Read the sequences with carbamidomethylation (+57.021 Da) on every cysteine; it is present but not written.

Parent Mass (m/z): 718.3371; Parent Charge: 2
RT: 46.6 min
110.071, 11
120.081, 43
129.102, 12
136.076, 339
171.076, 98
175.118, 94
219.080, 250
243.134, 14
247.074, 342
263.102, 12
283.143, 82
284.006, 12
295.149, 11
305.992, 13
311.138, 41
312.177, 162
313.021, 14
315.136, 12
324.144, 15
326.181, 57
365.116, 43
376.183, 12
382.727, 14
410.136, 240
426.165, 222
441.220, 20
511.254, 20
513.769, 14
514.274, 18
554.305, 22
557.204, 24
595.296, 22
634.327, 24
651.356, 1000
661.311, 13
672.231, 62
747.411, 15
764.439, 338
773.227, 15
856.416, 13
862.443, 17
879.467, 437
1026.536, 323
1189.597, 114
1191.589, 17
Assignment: DMYFDIPLEHR
ID confidence: 99%
Alternatives: none found
Modified residues: none | Monoisotopic mass: 1434.6602 Da | Precursor error: -0.4 ppm | Protein: Factor associated with metabolism and energy (CCDC198, Q9NVL8) | Protein positions: 78-88 | Taxon: Homo sapiens | Measured neutral mass: 1434.660 Da | Order not fixed by the main ion series: D1-M2
Fragment ions: [(651.356, "y5"), (879.467, "y7"), (247.074, "b2"), (136.076, "Y immonium"), (764.439, "y6"), (1026.536, "y8"), (219.080, "a2"), (410.136, "b3"), (426.165, "internal YFD"), (312.177, "y2"), (1189.597, "y9"), (175.118, "y1"), (283.143, "internal YF-CO"), (672.231, "b5"), (326.181, "y5^2"), (120.081, "F immonium"), (311.138, "internal YF"), (634.327, "y5-NH3"), (557.204, "b4"), (595.296, "y9^2"), (554.305, "y4"), (441.220, "y3"), (514.274, "y8^2 iso1"), (862.443, "y7-NH3"), (747.411, "y6-NH3"), (513.769, "y8^2"), (382.727, "y6^2"), (243.134, "internal LE"), (376.183, "internal FDI"), (263.102, "internal FD"), (295.149, "y2-NH3"), (110.071, "H immonium")]

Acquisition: Derived from Homo sapiens. Proteins were proteolysed with trypsin. Acquired with HCD fragmentation.